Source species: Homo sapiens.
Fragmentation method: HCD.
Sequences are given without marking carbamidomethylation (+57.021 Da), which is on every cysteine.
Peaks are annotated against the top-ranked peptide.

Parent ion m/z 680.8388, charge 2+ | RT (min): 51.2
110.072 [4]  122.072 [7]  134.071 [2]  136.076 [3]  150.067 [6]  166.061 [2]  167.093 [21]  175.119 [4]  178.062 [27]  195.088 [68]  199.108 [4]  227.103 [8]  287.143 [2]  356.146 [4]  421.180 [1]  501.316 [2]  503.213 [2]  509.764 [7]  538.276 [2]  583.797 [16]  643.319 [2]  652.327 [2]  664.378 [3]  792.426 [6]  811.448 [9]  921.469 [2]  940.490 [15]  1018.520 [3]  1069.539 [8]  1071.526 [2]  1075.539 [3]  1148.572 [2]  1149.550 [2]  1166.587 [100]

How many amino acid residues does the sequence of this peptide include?
Number of residues: 11.

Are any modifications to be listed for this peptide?
Modifications to report: none.

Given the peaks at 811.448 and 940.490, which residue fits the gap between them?
The peaks are 129.042 apart, matching glutamate (E) with residue mass 129.043.

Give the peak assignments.
110.072,H immonium
136.076,Y immonium
167.093,a2
175.119,y1
195.088,b2
199.108,int. PE-CO
227.103,int. PE
356.146,int. PEE
421.180,b4
501.316,y4
503.213,int. PEEF
583.797,y9^2
643.319,y10-H2O^2
652.327,y10^2
664.378,y5
811.448,y6
940.490,y7
1069.539,y8
1148.572,y9-H2O
1149.550,y9-NH3
1166.587,y9

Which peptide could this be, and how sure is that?
GHPEEFYNLVR, probability 99%

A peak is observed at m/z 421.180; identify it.
mz=421.180; ion=b4; description=the first 4 residues (GHPE), charge 1+

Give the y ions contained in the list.
y1, y4, y5, y6, y7, y8, y9 and y10.

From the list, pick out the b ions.
b2 and b4.

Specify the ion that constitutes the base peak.
It is y9 at m/z 1166.587: the last 9 residues (PEEFYNLVR), charge 1+.